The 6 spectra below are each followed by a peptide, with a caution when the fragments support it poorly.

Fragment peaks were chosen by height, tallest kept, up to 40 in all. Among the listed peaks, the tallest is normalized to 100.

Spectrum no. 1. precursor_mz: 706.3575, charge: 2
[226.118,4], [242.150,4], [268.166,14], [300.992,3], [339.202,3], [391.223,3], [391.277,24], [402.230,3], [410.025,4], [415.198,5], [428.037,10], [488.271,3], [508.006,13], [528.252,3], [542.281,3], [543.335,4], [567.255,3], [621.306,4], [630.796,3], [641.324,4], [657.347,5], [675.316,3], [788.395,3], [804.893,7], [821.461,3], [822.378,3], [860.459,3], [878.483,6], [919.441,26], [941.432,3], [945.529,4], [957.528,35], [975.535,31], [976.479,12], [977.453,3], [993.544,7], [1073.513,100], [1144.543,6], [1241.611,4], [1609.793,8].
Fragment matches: 391.277 y3 | 822.378 y6 | 919.441 y7 | 976.479 y8 | 1073.513 y9 | 1144.543 y10 | 1241.611 y11 | 621.306 y11^2 | 268.166 b3 | 339.202 b4 | 641.324 y5-H2O | 821.461 y7-H3PO4 | 878.483 y8-H3PO4 | 975.535 y9-H3PO4 | 488.271 y9-H3PO4^2 | 528.252 y9-H2O^2 | 226.118 int(APG) | 415.198 int(PGPY)
Matches: {"GLPAPGPYST(ph)PLR(+6)": 0.75, "GLPAPGPYS(ph)TPLR(+6)": 0.25}
Taxon: Homo sapiens
Neutral mass: 1410.700 Da

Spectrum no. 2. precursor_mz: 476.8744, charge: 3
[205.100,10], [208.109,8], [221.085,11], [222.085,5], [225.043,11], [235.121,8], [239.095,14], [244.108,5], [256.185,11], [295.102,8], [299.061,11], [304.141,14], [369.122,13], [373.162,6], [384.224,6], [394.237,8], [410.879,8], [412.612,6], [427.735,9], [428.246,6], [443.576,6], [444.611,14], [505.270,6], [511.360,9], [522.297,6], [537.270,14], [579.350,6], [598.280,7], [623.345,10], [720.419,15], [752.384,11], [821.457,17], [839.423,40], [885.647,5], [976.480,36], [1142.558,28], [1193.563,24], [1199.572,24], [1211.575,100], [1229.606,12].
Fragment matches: 394.237 y3 | 522.297 y4 | 623.345 y5 | 752.384 y6 | 839.423 y7 | 976.480 y8 | 537.270 y9^2 | 505.270 y4-NH3 | 1142.558 y10-H3PO4
Matches: {"TSS(ph)PHSETQGWK(+4)": 0.55, "TS(ph)SPHSETQGWK(+4)": 0.25, "T(ph)SSPHSETQGWK(+4)": 0.20}
Taxon: Homo sapiens
Neutral mass: 1427.601 Da

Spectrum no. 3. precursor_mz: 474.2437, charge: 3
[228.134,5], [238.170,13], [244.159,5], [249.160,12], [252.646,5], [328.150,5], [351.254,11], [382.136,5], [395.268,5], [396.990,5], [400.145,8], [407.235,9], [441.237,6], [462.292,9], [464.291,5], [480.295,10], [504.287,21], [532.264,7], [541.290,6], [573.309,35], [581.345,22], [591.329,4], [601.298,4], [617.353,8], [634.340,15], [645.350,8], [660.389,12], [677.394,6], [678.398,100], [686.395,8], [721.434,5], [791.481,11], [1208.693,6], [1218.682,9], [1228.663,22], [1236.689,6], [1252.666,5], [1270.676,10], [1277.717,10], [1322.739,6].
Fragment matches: 238.170 y2 | 351.254 y3 | 480.295 y4 | 581.345 y5 | 678.398 y6 | 791.481 y7 | 462.292 y4-H2O | 660.389 y6-H2O | 1208.693 y11-H3PO4 | 400.145 b4-H3PO4 | 532.264 b5-H3PO4 | 645.350 b6-H3PO4 | 328.150 int(PTE) | 441.237 int(LPTE)
Matches: {"NS(ph)SEK(+4)LPTELSK(+4)": 0.60, "NSS(ph)EK(+4)LPTELSK(+4)": 0.40}
Taxon: Homo sapiens
Neutral mass: 1419.709 Da

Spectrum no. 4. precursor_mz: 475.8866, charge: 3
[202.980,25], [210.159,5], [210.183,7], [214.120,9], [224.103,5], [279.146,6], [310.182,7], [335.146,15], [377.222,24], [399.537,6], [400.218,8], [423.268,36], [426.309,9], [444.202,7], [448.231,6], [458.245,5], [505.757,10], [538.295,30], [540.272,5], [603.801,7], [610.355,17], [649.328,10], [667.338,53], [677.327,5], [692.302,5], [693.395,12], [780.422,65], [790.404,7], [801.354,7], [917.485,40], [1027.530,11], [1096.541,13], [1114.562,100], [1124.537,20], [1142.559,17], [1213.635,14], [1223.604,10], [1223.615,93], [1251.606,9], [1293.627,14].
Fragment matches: 310.182 y2 | 423.268 y3 | 538.295 y4 | 667.338 y5 | 780.422 y6 | 917.485 y7 | 214.120 b2 | 649.328 y5-H2O | 1027.530 y8-H2O | 1114.562 y9-H3PO4 | 1213.635 y10-H3PO4
Matches: {"NVS(ph)QHLEDLER(+6)": 0.99}
Explained intensity: 50%
Taxon: Homo sapiens
Neutral mass: 1424.638 Da

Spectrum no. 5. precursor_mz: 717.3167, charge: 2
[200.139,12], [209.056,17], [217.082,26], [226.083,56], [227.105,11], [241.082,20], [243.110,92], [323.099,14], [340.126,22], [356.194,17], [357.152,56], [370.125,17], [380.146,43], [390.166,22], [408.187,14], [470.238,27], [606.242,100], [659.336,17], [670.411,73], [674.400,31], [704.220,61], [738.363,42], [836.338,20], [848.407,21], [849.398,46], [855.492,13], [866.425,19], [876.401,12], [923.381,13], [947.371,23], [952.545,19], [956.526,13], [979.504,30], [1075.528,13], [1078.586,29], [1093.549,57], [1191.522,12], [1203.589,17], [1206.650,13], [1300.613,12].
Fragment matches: 704.220 y5 | 836.338 y6 | 1191.522 y9 | 243.110 b2 | 357.152 b3 | 470.238 b4 | 217.082 y2-H3PO4 | 380.146 y3-H3PO4 | 606.242 y5-H3PO4 | 738.363 y6-H3PO4 | 866.425 y7-H3PO4 | 947.371 y7-NH3 | 979.504 y8-H3PO4 | 1093.549 y9-H3PO4 | 226.083 b2-NH3 | 340.126 b3-NH3 | 227.105 int(PE) | 356.194 int(QNI) | 390.166 int(PEY)
Matches: {"NQNIQK(+4)PEYS(ph)E": 0.99}
Explained intensity: 63%
Taxon: Homo sapiens
Neutral mass: 1432.619 Da

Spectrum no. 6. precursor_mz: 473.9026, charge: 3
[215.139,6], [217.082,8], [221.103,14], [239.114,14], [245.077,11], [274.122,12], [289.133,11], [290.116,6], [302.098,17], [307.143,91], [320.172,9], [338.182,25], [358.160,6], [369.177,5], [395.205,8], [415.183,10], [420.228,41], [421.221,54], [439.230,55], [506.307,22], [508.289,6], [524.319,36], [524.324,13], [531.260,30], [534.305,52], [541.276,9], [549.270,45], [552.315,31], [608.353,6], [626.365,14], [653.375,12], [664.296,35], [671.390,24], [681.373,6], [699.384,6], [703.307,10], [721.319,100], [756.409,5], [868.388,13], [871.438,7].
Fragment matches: 439.230 y3 | 552.315 y4 | 699.384 y5 | 421.221 b3 | 534.305 y4-H2O | 681.373 y5-H2O
Matches: {"EER(+6)YHFLEER(+6)": 0.45, "another sequence or form": 0.55}
Neutral mass: 1418.686 Da

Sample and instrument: Sampled organism(s): Homo sapiens. Peptides were generated by digestion with trypsin. MS used: Q Exactive HF-X. Note that fragments of known charge are reported as if singly charged.